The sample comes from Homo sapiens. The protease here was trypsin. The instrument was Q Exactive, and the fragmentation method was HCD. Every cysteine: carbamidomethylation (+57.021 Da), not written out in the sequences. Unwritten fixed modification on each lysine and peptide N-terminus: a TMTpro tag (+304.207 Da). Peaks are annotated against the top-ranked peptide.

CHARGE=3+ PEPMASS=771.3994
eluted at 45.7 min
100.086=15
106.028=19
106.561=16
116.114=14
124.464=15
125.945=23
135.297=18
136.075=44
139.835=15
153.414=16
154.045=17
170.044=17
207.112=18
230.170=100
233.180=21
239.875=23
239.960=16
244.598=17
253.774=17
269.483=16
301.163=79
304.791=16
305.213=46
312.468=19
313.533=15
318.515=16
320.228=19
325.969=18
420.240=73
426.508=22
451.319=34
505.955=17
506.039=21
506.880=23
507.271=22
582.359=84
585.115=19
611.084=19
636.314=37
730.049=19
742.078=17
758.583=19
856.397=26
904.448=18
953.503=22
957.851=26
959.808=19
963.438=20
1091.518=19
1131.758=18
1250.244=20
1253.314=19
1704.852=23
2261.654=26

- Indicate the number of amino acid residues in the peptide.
  15 residues long.

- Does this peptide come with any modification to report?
  No, none to report.

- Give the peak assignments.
  136.075 -> imm. Y, 305.213 -> tag ion, 420.240 -> b1, 451.319 -> y1, 507.271 -> b2, 582.359 -> y2, 636.314 -> b3, 856.397 -> b5, 953.503 -> y6

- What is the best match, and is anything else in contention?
  DSEGYIYARGAQDMK [very high]